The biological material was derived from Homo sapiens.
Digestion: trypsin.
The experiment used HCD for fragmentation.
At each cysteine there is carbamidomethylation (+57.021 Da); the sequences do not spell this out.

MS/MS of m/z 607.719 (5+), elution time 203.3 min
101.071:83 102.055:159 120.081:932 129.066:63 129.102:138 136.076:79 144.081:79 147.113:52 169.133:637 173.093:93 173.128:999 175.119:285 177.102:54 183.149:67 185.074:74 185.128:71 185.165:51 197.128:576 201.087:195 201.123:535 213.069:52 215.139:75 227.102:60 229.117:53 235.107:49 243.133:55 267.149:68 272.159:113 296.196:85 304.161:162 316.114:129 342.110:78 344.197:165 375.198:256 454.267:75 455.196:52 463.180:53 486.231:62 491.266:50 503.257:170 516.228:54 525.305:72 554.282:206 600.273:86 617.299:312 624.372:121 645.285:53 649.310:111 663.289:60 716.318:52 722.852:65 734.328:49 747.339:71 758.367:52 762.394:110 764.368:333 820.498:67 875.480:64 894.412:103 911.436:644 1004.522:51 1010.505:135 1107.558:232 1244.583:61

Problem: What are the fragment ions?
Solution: 175.119 (y(1)), 304.161 (y(2)), 375.198 (y(3)), 503.257 (y(4)), 617.299 (y(5)), 764.368 (y(6)), 911.436 (y(7)), 1010.505 (y(8)), 1107.558 (y(9)), 554.282 (y(9)++), 201.123 (b(2)), 272.159 (b(3)), 516.228 (b(5)), 734.328 (b(7)), 722.852 (b(13)++), 758.367 (b(14)++), 486.231 (y(4)-NH3), 600.273 (y(5)-NH3), 747.339 (y(6)-NH3), 894.412 (y(7)-NH3), 645.285 (b(6)-H2O), 716.318 (b(7)-H2O), 1004.522 (b(19)-NH3++), 173.128 (a(2)), 169.133 (int(VP-CO)), 173.093 (int(AE-CO)), 185.128 (int(LA)), 197.128 (int(VP)), 201.087 (int(AE)), 215.139 (int(IT)), 296.196 (int(VPV)), 316.114 (int(AED)), 344.197 (int(PVF)), 454.267 (int(PIKD)), 463.180 (int(AEDF)), 491.266 (int(PVFF)), 525.305 (int(PIKDA)), 624.372 (int(PIKDAV)), 101.071 (imm. Q), 102.055 (imm. E), 120.081 (imm. F)

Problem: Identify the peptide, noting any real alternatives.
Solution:
1. SLAEDFAEQPIKDAVITVPVFFNQAER, near certain

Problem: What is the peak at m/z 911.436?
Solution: m/z 911.436 is y(7): the last 7 residues (FFNQAER), charge 1+.

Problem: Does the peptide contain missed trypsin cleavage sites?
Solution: The sequence shows 1: after K12.

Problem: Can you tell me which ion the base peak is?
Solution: The peak at m/z 173.128 is assigned to a(2), which represents the first 2 residues (SL), charge 1+, minus CO.

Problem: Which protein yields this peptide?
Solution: Hypoxia up-regulated protein 1 (HYOU1, Q9Y4L1), residues 159 to 185.